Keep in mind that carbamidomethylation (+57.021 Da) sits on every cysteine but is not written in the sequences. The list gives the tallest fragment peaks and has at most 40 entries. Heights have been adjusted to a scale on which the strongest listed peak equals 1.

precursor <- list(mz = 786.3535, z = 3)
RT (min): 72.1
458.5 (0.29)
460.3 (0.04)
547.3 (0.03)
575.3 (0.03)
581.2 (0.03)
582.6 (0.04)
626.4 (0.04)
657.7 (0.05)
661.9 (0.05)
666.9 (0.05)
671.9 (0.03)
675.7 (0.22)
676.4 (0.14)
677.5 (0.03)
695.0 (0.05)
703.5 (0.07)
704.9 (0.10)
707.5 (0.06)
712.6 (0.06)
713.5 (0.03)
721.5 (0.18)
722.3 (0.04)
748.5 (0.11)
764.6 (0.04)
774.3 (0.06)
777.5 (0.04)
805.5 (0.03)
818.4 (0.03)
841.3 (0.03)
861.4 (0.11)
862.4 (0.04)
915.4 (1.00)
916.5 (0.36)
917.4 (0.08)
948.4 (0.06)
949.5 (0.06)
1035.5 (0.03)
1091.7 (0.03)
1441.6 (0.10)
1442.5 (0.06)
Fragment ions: 458.5 [y(8) 2+], 460.3 [y(4)], 547.3 [b(5)], 575.3 [y(5)], 671.9 [b(12) 2+], 703.5 [y(6)], 704.9 [y(12) 2+], 721.5 [b(13) 2+], 748.5 [y(13) 2+], 818.4 [y(7)], 841.3 [y(15) 2+], 861.4 [b(8)], 862.4 [b(8) iso1], 915.4 [y(8)], 916.5 [y(8) iso1], 948.4 [b(9)], 1035.5 [b(10)], 1091.7 [b(20) 2+], 1441.6 [b(13)], 1442.5 [b(13) iso1]
Interpretation: GLTFQQN(deam)ASSM(ox)CVPDQDTAIR selected as M+1 - 0.40; GLTFQQ(deam)N(deam)ASSM(ox)CVPDQDTAIR - 0.30; GLTFQQ(deam)NASSM(ox)CVPDQDTAIR selected as M+1 - 0.10; anything else - 0.20
Deamidation and a 13C precursor both add about 1 Da.
Observed mass: 2356.039 Da (M+1 peak)

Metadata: The analysed material came from Homo sapiens. Digestion: trypsin. Acquired with CID fragmentation. MS2 resolution: low (0.5 m/z tolerance).